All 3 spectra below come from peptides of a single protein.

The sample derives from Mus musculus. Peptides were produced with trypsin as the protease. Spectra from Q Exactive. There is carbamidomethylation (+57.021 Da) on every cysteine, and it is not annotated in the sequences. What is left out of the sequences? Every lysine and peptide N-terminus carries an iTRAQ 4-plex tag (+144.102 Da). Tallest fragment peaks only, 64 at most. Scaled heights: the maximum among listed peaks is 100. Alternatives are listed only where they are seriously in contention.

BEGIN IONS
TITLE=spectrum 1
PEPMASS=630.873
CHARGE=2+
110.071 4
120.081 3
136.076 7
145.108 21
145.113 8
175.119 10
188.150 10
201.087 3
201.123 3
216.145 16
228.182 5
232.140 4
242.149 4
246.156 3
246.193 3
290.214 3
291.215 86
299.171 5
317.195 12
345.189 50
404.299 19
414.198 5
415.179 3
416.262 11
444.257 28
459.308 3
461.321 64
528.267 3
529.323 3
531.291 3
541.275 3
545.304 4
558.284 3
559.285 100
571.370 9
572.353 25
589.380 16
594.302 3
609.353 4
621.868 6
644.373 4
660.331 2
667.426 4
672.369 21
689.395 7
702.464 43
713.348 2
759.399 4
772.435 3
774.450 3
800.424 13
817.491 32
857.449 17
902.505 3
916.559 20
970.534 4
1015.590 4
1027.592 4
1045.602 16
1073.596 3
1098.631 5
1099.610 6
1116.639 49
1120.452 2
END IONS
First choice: AEVDLQGIK, probability 99%
Marked peaks: 291.215: y1 | 404.299: y2 | 461.321: y3 | 589.380: y4 | 702.464: y5 | 817.491: y6 | 916.559: y7 | 1045.602: y8 | 216.145: b1 | 345.189: b2 | 444.257: b3 | 559.285: b4 | 672.369: b5 | 800.424: b6 | 857.449: b7 | 970.534: b8 | 571.370: y4-H2O | 572.353: y4-NH3 | 1027.592: y8-H2O | 541.275: b4-H2O | 188.150: a1 | 317.195: a2 | 416.262: a3 | 531.291: a4 | 644.373: a5 | 772.435: a6 | 621.868: prec-H2O 2+ | 242.149: int(LQ) | 299.171: int(LQG) | 414.198: int(DLQG) | 145.108: intact tag

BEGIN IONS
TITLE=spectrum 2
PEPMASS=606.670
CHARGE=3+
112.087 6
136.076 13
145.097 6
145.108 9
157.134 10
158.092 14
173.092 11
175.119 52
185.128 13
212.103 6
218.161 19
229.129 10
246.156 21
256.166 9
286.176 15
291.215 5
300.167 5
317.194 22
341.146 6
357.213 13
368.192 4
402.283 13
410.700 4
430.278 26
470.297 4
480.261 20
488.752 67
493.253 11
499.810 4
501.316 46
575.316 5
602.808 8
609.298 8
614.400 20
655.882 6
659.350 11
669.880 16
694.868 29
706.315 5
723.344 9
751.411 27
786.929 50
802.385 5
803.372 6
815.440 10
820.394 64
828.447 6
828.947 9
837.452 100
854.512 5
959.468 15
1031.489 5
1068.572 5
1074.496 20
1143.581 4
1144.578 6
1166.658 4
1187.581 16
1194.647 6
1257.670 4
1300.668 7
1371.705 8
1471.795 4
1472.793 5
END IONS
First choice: TALALLDRPNEYAAR, probability 99%
Marked peaks: 175.119: y1 | 480.261: y4 | 609.298: y5 | 723.344: y6 | 820.394: y7 | 410.700: y7 2+ | 488.752: y8 2+ | 602.808: y10 2+ | 659.350: y11 2+ | 694.868: y12 2+ | 246.156: b1 | 317.194: b2 | 430.278: b3 | 501.316: b4 | 614.400: b5 | 499.810: b8 2+ | 669.880: b11 2+ | 751.411: b12 2+ | 786.929: b13 2+ | 158.092: y1-NH3 | 229.129: y2-NH3 | 300.167: y3-NH3 | 706.315: y6-NH3 | 802.385: y7-H2O | 803.372: y7-NH3 | 959.468: y8-NH3 | 1074.496: y9-NH3 | 1187.581: y10-NH3 | 1300.668: y11-NH3 | 1371.705: y12-NH3 | 218.161: a1 | 402.283: a3 | 157.134: int(AL-CO) | 185.128: int(AL) | 212.103: int(PN) | 256.166: int(ALA) | 341.146: int(PNE) | 112.087: immonium R-NH3 | 136.076: immonium Y | 145.108: intact tag

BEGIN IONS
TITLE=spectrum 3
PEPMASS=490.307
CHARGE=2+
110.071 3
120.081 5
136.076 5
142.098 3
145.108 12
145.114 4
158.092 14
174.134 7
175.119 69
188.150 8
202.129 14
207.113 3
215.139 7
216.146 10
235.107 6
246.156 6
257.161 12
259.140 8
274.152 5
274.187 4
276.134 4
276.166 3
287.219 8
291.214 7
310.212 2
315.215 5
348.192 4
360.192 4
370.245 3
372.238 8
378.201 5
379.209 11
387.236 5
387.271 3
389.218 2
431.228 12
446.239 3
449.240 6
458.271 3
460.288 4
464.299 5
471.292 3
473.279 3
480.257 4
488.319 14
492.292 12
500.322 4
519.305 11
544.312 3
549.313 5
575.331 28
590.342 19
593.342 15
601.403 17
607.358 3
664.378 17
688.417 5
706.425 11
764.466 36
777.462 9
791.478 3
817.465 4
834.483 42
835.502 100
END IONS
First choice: AYLTIVR, probability 99%
Marked peaks: 175.119: y1 | 274.187: y2 | 387.271: y3 | 488.319: y4 | 601.403: y5 | 764.466: y6 | 216.146: b1 | 379.209: b2 | 492.292: b3 | 593.342: b4 | 706.425: b5 | 158.092: y1-NH3 | 257.161: y2-NH3 | 370.245: y3-NH3 | 471.292: y4-NH3 | 575.331: b4-H2O | 688.417: b5-H2O | 188.150: a1 | 464.299: a3 | 215.139: int(LT) | 360.192: int(YLT-H2O) | 378.201: int(YLT) | 136.076: immonium Y | 145.108: intact tag

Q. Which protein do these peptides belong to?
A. Annexin A13 (Anxa13, Q99JG3).

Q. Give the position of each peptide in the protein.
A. TALALLDRPNEYAAR (80-94), AYLTIVR (236-242), AEVDLQGIK (277-285).

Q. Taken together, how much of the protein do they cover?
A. 31 of 317 residues (10%).